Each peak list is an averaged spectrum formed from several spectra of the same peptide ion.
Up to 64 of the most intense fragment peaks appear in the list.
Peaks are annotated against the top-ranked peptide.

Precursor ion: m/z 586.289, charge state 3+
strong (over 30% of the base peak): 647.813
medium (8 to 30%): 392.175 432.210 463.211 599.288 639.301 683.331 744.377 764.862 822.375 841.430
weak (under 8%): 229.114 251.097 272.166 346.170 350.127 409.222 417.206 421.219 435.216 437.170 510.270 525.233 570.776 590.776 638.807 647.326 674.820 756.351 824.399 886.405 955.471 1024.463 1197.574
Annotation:
y2 +PR: 272.166
y3 +H: 409.222
y4 +T: 510.270
y5 +H: 647.326
y6 +P: 744.377
y7 +P: 841.430
y7++: 421.219
y8 +N: 955.471
y10++ +GQ: 570.776
y11 +G: 1197.574
y11++: 599.288
y12++ +P: 647.813
y13++ +A: 683.331
y14++ +Y: 764.862
y15++ +D: 822.375
b2 +ID: 229.114
b3 +Y: 392.175
b4 +A: 463.211
y7-NH3: 824.399
y11-NH3++: 590.776
y12-H2O++: 638.807
y12-NH3++: 639.301
y14-NH3++: 756.351
a4: 435.216
DYA internal: 350.127
Peptide: IDYAPGGQNPPHTHPR (99%)
Calculated mass: 1755.8441 Da
Matched intensity: 90%

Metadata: This one is from Zea mays. These are CID spectra.